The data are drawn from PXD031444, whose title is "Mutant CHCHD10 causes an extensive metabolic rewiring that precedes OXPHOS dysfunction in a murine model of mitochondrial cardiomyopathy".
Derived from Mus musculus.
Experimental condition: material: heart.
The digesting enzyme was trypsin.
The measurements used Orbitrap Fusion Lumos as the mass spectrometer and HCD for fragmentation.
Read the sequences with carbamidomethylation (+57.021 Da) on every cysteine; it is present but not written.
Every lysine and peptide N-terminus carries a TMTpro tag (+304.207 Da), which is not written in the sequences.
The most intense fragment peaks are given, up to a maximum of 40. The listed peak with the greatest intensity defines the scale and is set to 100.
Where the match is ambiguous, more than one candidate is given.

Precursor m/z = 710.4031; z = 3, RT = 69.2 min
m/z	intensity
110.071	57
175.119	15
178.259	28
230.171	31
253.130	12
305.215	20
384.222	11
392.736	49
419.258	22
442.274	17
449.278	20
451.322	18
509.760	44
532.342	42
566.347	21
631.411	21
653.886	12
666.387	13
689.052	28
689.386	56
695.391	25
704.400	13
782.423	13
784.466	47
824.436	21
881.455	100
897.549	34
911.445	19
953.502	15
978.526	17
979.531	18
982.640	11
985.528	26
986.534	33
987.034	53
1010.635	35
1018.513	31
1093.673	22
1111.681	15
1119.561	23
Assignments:
110.071: H immonium
253.130: int. VH[+15.9949]
305.215: tag ion
384.222: b4-NH3²⁺
392.736: b4²⁺
419.258: b1
449.278: b5²⁺
509.760: y6²⁺
532.342: b2
566.347: y2
631.411: b3
695.391: y3
704.400: p-H2O³⁺
782.423: b11²⁺
784.466: b4
824.436: y4
881.455: y5
897.549: b5
982.640: a6
1010.635: b6
1018.513: y6
1093.673: b7-H2O
1111.681: b7
1119.561: y7
Candidate peptides:
- NLVH[+15.9949]IITHGEEKD, good, 90%
Modifications: oxidation on H4; Formula: C81[13C]14H155N21[15N]4O29; Calculated mass: 2128.1774 Da; Mass error: +4.7 ppm; Backbone bonds with an ion: 11 of 12; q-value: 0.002; Species: Mus musculus; Residues whose order the peaks leave open: K12-D13